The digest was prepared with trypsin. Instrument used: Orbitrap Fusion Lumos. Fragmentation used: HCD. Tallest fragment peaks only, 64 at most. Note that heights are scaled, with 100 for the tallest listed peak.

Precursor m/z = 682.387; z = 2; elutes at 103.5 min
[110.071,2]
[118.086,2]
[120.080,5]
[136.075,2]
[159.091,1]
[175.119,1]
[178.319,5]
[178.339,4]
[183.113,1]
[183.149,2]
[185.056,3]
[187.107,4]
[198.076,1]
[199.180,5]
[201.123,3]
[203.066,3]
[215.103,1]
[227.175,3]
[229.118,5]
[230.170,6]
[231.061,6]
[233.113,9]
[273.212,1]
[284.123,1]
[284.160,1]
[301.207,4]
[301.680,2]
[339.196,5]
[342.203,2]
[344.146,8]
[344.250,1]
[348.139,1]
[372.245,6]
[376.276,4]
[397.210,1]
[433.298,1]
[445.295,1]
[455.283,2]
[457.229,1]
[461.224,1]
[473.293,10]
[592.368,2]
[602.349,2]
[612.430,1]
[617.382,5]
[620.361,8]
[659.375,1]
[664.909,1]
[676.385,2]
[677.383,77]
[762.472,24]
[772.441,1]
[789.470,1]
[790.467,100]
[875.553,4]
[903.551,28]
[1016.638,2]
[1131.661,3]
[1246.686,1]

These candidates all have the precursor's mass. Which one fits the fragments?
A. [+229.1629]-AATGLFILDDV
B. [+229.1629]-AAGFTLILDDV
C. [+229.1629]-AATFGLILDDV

[+229.1629]-AATFGLILDDV, listed as C.

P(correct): 0.99
Fragment matches:
m/z 118.086: y1
m/z 120.080: Imm-F
m/z 199.180: internal LI-CO
m/z 201.123: internal LD-CO
m/z 203.066: internal DD-CO
m/z 215.103: y2-H2O
m/z 227.175: internal LI
m/z 229.118: internal LD
m/z 230.170: intact tag
m/z 231.061: internal DD
m/z 233.113: y2
m/z 273.212: a1
m/z 301.207: b1
m/z 342.203: internal ILD
m/z 344.146: internal LDD
m/z 344.250: a2
m/z 348.139: y3
m/z 372.245: b2
m/z 445.295: a3
m/z 455.283: b3-H2O
m/z 457.229: internal ILDD
m/z 461.224: y4
m/z 473.293: b3
m/z 592.368: a4
m/z 602.349: b4-H2O
m/z 620.361: b4
m/z 659.375: b5-H2O
m/z 677.383: b5
m/z 762.472: a6
m/z 790.467: b6
m/z 875.553: a7
m/z 903.551: b7
m/z 1016.638: b8
m/z 1131.661: b9
m/z 1246.686: b10